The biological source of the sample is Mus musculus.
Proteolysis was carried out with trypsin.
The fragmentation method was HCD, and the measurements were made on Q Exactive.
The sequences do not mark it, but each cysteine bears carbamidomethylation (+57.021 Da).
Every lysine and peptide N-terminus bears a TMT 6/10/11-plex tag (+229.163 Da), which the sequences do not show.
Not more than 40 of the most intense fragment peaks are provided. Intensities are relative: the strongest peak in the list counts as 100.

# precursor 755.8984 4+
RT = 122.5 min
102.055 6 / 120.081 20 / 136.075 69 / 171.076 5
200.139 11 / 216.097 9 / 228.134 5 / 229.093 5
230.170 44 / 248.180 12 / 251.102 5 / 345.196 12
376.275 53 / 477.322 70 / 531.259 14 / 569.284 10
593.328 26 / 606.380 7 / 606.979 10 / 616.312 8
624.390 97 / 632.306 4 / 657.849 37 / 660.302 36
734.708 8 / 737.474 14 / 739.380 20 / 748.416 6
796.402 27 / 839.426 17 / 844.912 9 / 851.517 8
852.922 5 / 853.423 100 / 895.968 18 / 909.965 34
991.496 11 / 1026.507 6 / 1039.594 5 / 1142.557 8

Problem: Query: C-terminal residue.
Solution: Lysine, symbol K.

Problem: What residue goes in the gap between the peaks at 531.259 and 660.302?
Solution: The spacing of 129.043 matches glutamate (E), whose residue mass is 129.043.

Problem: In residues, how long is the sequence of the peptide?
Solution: Number of residues: 20.

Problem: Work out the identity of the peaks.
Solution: {"376.28": "y1", "477.32": "y2", "624.39": "y3", "737.47": "y4", "851.52": "y5", "1039.59": "y7", "345.20": "b1", "531.26": "b3", "660.30": "b4", "593.33": "b7 2+", "657.85": "b8 2+", "739.38": "b9 2+", "796.40": "b10 2+", "853.42": "b11 2+", "909.97": "b12 2+", "991.50": "b13 2+", "1142.56": "b16 2+", "606.38": "y3-H2O", "844.91": "b11-NH3 2+", "1026.51": "b14-NH3 2+", "632.31": "a4", "200.14": "int(NI-CO)", "216.10": "int(TN)", "228.13": "int(NI)", "229.09": "int(NN)", "251.10": "int(YS)", "102.06": "immonium E", "120.08": "immonium F", "136.08": "immonium Y", "230.17": "intact tag"}

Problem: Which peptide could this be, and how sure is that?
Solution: DGEEPAKEYNNIYSTNIFTK
Match probability: 99%

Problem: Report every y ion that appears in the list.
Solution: y1, y2, y3, y4, y5 and y7.

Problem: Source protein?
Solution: Arylsulfatase B (Arsb, P50429), residues 199 to 218.

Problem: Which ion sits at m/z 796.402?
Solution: The peak at m/z 796.402 is b10 2+: the first 10 residues (DGEEPAKEYN), charge 2+.